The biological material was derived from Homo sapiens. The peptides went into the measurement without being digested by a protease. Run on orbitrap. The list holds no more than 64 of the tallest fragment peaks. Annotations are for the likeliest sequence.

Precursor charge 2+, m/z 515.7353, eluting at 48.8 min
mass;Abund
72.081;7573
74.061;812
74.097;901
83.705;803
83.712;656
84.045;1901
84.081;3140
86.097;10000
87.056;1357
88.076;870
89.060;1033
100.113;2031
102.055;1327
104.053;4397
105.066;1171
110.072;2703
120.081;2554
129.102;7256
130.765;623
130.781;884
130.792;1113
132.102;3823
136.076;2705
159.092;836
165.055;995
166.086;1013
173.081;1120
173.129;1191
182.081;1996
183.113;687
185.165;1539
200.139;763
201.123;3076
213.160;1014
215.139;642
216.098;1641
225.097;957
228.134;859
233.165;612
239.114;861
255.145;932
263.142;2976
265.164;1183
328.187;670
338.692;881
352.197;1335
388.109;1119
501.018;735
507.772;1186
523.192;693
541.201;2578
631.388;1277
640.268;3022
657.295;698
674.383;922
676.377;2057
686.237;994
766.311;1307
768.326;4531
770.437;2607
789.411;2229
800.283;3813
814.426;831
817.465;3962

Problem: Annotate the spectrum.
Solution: y1 (132.102), y2 (263.142), b2 (225.097), b5 (541.201), b6 (640.268), b7 (768.326), b5-18 (523.192), Imm-V (72.081), Imm-Q-17 (84.045), Imm-L/I (86.097), Imm-N (87.056), Imm-M (104.053), Imm-H (110.072)

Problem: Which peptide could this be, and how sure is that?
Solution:
1. SHNSDVQML: 99%